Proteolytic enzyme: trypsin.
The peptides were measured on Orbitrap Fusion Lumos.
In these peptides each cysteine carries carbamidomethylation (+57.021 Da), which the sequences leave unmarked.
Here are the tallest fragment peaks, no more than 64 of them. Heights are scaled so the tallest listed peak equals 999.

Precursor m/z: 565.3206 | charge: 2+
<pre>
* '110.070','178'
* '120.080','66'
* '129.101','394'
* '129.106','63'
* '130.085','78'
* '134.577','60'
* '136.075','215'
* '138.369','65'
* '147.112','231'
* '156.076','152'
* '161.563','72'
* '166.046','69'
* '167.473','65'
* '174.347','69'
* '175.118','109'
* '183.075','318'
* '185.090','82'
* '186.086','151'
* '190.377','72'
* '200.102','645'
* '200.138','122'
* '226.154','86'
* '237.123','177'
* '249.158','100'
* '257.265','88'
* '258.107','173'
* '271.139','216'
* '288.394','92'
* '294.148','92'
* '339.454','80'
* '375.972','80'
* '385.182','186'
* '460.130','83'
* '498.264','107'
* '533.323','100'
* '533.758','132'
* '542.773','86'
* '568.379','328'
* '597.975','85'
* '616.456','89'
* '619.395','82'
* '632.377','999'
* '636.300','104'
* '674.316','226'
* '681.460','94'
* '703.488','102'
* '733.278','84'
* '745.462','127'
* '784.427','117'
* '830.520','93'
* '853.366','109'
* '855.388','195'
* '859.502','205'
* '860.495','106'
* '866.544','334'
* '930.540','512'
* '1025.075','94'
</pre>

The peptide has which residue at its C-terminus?
Lysine, K.

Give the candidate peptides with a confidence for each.
AQANIPKLM[+15.9949]K (confidence 0.99)

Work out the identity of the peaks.
y1-H2O (129.101) | y1-NH3 (130.085) | y1 (147.112) | b2-NH3 (183.075) | internal AN (186.086) | b2 (200.102) | internal PK (226.154) | b3 (271.139) | y2 (294.148) | b4 (385.182) | b5 (498.264) | precursor-CH4SO 2+ (533.323) | y5-CH4SO (568.379) | y5 (632.377) | y6-CH4SO (681.460) | y6 (745.462) | y7 (859.502) | y8-CH4SO (866.544) | y8 (930.540)

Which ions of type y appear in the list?
y1, y2, y5, y6, y7 and y8.

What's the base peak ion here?
m/z 632.377 = y5; the last 5 residues (PKLMK), charge 1+.

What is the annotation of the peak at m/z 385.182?
m/z 385.182 corresponds to b4, i.e. the first 4 residues (AQAN), charge 1+.

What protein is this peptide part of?
Aconitase (Fjoh_1951, A5FII7), residues 482 to 491.